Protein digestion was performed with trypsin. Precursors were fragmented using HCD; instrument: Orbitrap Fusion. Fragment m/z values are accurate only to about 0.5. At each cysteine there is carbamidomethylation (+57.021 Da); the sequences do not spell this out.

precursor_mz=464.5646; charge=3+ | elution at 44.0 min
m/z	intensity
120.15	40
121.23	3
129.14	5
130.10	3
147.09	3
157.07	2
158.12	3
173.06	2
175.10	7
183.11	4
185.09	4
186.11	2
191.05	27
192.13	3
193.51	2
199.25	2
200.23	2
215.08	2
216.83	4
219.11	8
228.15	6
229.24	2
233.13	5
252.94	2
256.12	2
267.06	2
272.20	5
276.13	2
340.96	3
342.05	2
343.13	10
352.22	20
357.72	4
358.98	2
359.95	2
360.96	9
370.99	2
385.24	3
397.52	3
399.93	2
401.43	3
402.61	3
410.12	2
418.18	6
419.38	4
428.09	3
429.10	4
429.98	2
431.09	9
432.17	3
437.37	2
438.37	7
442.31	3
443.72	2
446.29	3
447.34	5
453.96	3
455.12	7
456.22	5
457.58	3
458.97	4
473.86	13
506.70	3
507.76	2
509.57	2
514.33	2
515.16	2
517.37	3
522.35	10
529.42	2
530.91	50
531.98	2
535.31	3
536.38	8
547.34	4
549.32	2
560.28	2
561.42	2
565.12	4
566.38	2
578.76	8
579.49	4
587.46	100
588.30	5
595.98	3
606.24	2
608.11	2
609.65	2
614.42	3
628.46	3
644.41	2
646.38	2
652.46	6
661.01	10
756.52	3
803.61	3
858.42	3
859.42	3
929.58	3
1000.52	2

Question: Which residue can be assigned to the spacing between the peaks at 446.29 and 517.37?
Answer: The residue mass of alanine (A) is 71.04, which matches the gap of 71.08.

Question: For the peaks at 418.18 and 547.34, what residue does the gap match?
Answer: The residue matching the gap of 129.16 is glutamate (E), residue mass 129.04.

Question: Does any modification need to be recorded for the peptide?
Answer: None.

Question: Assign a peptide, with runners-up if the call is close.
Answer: AFLNAGDREWGR, 99%

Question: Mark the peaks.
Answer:
587.46  y10++
530.91  y9++
120.15  imm(F)
191.05  a2
352.22  y5++
473.86  y8++
661.01  y11++
578.76  y10-NH3++ or y10-H2O++
219.11  b2
175.10  y1
418.18  y3
547.34  y4
446.29  b4
517.37  b5